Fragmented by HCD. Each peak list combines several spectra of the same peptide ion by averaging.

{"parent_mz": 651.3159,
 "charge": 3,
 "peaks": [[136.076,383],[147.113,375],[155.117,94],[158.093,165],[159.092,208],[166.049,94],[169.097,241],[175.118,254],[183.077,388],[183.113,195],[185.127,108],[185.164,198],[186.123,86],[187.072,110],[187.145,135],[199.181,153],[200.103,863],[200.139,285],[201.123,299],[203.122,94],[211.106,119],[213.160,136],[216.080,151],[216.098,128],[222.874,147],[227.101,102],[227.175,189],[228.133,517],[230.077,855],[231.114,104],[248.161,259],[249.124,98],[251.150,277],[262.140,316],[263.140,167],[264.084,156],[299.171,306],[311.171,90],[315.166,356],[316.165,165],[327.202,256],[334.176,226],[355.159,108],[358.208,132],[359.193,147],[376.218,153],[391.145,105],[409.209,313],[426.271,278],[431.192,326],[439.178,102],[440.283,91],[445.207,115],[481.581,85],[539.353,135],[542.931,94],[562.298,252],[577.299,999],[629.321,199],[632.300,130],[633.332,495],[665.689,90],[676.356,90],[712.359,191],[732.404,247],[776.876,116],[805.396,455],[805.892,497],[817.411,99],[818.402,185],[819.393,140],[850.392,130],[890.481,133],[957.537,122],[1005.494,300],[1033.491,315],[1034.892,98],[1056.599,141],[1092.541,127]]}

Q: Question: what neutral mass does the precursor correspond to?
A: From (m/z − 1.00728) × 3 we get 1950.926 Da.

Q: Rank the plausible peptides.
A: GGDLGEFRQGQMVPAFDK (prob. 99%)

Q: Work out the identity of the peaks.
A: y1 at 147.113, b3 at 230.077, y2 at 262.140, internal-PAF at 316.165, y3 at 409.209, internal-PAFD at 431.192, y5 at 577.299, y17^3+ at 632.300, y12^2+ at 712.359, y13^2+ at 776.876, y14^2+ at 805.396, y14^2+ iso1 at 805.892